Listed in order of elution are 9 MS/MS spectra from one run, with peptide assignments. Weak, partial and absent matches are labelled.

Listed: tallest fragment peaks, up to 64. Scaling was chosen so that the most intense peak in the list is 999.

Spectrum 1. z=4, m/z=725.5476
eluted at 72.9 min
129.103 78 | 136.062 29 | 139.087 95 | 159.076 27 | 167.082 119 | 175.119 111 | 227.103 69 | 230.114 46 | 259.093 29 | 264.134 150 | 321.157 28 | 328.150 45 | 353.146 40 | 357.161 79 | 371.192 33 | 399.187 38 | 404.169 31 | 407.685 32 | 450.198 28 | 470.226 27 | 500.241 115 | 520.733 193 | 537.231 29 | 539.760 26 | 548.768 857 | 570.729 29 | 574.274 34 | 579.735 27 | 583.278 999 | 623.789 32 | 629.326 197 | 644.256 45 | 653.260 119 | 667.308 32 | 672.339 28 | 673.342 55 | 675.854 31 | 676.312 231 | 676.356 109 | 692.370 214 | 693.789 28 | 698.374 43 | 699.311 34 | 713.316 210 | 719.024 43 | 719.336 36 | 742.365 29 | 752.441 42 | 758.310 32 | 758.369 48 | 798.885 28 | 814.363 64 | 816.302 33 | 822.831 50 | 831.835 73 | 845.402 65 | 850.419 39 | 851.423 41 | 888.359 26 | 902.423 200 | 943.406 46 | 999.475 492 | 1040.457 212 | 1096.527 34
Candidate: EHHPEEGFS[Phospho]GSEVEEVPETPC[Carbamidomethyl]GSHR (prob. 45%); else EHHPEEGFSGS[Phospho]EVEEVPETPC[Carbamidomethyl]GSHR (prob. 45%)
Marked peaks (top candidate):
* 175.119 = y1
* 713.316 = y6
* 357.161 = y6^2
* 814.363 = y7
* 407.685 = y7^2
* 943.406 = y8
* 1040.457 = y9
* 520.733 = y9^2
* 699.311 = y12^2
* 404.169 = b3
* 816.302 = b14^2
* 653.260 = b12-H3PO4^2
* 831.835 = b15-H3PO4^2

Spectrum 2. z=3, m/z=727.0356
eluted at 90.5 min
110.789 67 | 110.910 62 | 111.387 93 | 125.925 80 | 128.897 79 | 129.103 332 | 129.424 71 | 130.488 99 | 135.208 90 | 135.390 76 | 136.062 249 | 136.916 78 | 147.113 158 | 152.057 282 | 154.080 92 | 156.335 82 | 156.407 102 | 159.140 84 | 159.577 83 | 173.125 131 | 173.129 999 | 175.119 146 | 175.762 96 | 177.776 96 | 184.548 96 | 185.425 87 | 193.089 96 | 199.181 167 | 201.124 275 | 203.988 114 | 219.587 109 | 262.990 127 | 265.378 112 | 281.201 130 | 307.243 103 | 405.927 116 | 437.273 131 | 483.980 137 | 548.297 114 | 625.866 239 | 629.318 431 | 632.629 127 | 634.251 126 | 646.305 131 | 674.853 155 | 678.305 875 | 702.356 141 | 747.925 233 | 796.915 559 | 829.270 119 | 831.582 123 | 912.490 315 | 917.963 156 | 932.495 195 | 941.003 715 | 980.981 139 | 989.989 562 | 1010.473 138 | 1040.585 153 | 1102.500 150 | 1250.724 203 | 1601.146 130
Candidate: SIGSNQPFPIKPLSES[Phospho]KNR (prob. 60%); else SIGSNQPFPIKPLS[Phospho]ESKNR (prob. 25%)
Marked peaks (top candidate):
* 175.119 = y1
* 1010.473 = y8
* 674.853 = y11^2
* 796.915 = y13^2
* 917.963 = y15^2
* 989.989 = y17^2
* 201.124 = b2
* 702.356 = y6-H3PO4
* 912.490 = y8-H3PO4
* 1040.585 = y9-H3PO4
* 1250.724 = y11-H3PO4
* 625.866 = y11-H3PO4^2
* 747.925 = y13-H3PO4^2
* 941.003 = y17-H3PO4^2
* 980.981 = y17-H2O^2
* 173.129 = a2

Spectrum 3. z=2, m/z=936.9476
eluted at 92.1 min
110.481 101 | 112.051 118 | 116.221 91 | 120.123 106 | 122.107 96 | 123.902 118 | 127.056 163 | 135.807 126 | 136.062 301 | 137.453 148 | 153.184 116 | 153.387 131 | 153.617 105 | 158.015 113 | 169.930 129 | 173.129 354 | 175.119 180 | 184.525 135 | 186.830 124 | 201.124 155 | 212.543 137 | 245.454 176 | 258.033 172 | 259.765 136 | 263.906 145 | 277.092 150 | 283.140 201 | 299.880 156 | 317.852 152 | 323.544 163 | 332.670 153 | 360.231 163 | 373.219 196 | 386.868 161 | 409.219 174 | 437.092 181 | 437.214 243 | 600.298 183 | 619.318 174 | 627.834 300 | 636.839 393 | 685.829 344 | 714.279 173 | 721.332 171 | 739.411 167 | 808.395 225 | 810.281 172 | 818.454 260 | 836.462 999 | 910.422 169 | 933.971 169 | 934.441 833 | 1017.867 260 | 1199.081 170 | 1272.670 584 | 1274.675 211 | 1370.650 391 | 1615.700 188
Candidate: SIGSASPGPGQPPLSS[Phospho]PTR (prob. 75%); else SIGSASPGPGQPPLS[Phospho]SPTR (prob. 10%)
Marked peaks (top candidate):
* 175.119 = y1
* 373.219 = y3
* 934.441 = y8
* 1370.650 = y13
* 685.829 = y13^2
* 201.124 = b2
* 600.298 = b7
* 739.411 = y7-H3PO4
* 836.462 = y8-H3PO4
* 1272.670 = y13-H3PO4
* 636.839 = y13-H3PO4^2
* 173.129 = a2
* 283.140 = int PGQ
* 437.214 = int PGPGQ

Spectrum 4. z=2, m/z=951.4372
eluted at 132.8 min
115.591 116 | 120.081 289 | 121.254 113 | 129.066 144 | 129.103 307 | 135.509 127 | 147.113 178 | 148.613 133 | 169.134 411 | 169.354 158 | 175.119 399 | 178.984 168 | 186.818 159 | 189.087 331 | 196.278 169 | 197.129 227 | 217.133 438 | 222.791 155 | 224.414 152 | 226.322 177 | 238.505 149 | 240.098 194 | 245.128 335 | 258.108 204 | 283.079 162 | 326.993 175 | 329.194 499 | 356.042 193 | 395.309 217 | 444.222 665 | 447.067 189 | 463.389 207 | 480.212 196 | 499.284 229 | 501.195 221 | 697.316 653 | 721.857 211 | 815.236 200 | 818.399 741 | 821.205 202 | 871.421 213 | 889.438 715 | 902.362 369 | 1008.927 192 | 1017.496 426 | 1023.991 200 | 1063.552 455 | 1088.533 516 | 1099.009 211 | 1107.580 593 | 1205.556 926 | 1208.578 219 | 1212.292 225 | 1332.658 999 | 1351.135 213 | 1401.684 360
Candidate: AGEQDPVPTPAELTS[Phospho]PGR (prob. 80%); else AGEQDPVPTPAELT[Phospho]SPGR (prob. 10%); else other (prob. 10%)
Marked peaks (top candidate):
* 175.119 = y1
* 329.194 = y3
* 1205.556 = y11
* 1401.684 = y13
* 129.066 = b2
* 258.108 = b3
* 501.195 = b5
* 697.316 = b7
* 1107.580 = y11-H3PO4
* 240.098 = b3-H2O

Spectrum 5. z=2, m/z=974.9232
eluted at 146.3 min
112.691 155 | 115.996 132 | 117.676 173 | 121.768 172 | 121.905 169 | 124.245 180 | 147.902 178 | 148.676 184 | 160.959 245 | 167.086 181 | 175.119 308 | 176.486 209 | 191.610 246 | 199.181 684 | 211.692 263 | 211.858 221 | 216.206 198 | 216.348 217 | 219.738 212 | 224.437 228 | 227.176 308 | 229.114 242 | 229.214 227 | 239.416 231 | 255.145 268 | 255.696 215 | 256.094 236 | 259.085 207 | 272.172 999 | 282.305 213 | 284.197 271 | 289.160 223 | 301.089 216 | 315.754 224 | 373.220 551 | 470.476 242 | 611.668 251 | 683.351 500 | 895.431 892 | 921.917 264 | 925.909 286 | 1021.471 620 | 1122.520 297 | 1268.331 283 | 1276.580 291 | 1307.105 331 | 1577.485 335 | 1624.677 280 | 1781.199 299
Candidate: LLGSENDTGS[Phospho]PDFYTPR (prob. 98%)
Marked peaks:
* 175.119 = y1
* 272.172 = y2
* 373.220 = y3
* 683.351 = y5
* 895.431 = y7
* 227.176 = b2
* 284.197 = b3
* 255.145 = y2-NH3
* 1021.471 = y9-H3PO4
* 1122.520 = y10-H3PO4
* 1624.677 = y15-H3PO4
* 199.181 = a2

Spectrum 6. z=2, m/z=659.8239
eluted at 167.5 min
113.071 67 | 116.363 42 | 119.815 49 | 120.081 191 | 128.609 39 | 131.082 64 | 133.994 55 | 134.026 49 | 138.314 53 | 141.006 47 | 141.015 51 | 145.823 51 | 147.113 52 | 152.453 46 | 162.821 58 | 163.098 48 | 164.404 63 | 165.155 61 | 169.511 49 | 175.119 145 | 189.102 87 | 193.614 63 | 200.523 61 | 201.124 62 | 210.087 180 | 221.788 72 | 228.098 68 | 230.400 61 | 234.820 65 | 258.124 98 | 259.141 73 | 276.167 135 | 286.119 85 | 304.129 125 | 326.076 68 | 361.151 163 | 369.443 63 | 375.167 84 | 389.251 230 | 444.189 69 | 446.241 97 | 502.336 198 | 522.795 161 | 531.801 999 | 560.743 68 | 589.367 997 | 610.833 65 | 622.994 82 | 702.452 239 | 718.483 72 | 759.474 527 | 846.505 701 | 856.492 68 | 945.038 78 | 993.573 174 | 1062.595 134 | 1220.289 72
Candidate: ASS[Phospho]FSGISILTR (prob. 95%); else AS[Phospho]SFSGISILTR (prob. 5%)
Marked peaks (top candidate):
* 175.119 = y1
* 276.167 = y2
* 389.251 = y3
* 502.336 = y4
* 589.367 = y5
* 702.452 = y6
* 759.474 = y7
* 846.505 = y8
* 993.573 = y9
* 326.076 = b3
* 259.141 = y2-NH3
* 1062.595 = y10-H3PO4
* 531.801 = y10-H3PO4^2
* 228.098 = b3-H3PO4
* 375.167 = b4-H3PO4
* 131.082 = a2
* 610.833 = prec-H3PO4^2
* 201.124 = int IS
* 120.081 = imm(F)

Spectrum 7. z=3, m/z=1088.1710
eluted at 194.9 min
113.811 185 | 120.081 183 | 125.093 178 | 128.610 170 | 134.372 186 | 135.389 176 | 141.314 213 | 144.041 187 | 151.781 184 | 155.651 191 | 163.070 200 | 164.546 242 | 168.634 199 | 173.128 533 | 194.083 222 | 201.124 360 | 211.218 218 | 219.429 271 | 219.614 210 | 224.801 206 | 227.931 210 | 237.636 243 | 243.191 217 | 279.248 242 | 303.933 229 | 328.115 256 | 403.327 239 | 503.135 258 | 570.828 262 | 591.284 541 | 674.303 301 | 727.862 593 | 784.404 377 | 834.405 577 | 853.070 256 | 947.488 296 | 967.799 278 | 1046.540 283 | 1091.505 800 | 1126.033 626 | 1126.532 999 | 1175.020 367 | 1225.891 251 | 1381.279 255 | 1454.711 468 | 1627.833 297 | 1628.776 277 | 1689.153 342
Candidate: SLLQSEQQPS[Phospho]WTDDLPLC[Carbamidomethyl]HLSGVGSASNR (prob. 50%); else SLLQSEQQPSWT[Phospho]DDLPLC[Carbamidomethyl]HLSGVGSASNR (prob. 35%)
Marked peaks (top candidate):
* 591.284 = y6
* 834.405 = y9
* 947.488 = y10
* 1454.711 = y14
* 727.862 = y14^2
* 784.404 = y15^2
* 1175.020 = y21^2
* 201.124 = b2
* 1126.033 = y21-H3PO4^2
* 173.128 = a2
* 1126.532 = y21-H3PO4^2 13C

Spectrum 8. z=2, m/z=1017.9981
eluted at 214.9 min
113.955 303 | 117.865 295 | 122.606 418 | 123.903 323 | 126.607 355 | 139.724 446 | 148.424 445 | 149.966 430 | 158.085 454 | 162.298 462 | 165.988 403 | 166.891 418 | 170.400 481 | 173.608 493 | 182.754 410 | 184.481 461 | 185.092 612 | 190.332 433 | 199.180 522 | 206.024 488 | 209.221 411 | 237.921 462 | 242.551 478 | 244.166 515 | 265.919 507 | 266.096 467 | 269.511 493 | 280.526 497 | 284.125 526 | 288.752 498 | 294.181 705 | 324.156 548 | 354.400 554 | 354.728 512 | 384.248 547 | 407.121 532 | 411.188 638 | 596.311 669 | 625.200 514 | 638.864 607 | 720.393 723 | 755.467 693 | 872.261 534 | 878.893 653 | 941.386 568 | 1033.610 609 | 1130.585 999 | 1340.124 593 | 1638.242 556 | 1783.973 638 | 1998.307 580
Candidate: SPPEIT[Phospho]VTPPT[Phospho]PTLLSPK (prob. 30%); else SPPEIT[Phospho]VTPPTPTLLS[Phospho]PK (prob. 25%); else SPPEITVT[Phospho]PPT[Phospho]PTLLSPK (prob. 15%); else SPPEITVT[Phospho]PPTPTLLS[Phospho]PK (prob. 10%); else other (prob. 20%)
Marked peaks (top candidate):
* 244.166 = y2
* 755.467 = y7
* 1130.585 = y10
* 185.092 = b2
* 411.188 = b4

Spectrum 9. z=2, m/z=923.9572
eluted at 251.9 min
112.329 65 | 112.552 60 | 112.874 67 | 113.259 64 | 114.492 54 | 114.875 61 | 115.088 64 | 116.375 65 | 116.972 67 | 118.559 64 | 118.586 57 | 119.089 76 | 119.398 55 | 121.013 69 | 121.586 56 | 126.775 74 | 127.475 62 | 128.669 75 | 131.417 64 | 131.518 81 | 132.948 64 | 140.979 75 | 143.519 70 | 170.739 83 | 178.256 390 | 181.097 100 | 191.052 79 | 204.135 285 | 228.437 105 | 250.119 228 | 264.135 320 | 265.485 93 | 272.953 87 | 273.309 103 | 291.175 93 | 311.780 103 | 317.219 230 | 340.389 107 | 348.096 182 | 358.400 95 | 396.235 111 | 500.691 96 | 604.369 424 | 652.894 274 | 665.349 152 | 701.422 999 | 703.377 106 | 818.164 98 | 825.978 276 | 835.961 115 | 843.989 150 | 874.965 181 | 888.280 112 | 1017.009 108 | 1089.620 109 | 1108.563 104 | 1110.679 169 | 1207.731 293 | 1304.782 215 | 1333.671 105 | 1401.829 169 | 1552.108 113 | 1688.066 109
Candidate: T[Phospho]PS[Phospho]PPPPILEDIILGK (prob. 90%)
Marked peaks:
* 204.135 = y2
* 317.219 = y3
* 1110.679 = y10
* 1207.731 = y11
* 604.369 = y11^2
* 1304.782 = y12
* 652.894 = y12^2
* 1401.829 = y13
* 701.422 = y13^2
* 181.097 = b2-H3PO4
* 348.096 = b3-H3PO4
* 874.965 = prec-H3PO4^2
* 665.349 = int PPILED

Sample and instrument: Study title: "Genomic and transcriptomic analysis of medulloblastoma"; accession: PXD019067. Sampled organism(s): Mus musculus. The study asks how loss of the nuclear-envelope phosphatase CTDNEP1 drives MYC-amplified medulloblastoma. Label-free phosphoproteomics compared primary cerebellar neural progenitor cells from Ctdnep1 conditional knockout mice with control mice to find candidate CTDNEP1 substrates. Conditions of this sample: material: cerebellar neural progenitor cells (primary culture); extract: phosphopeptides. The proteins were cleaved with trypsin. The instrument used was LTQ Orbitrap Elite.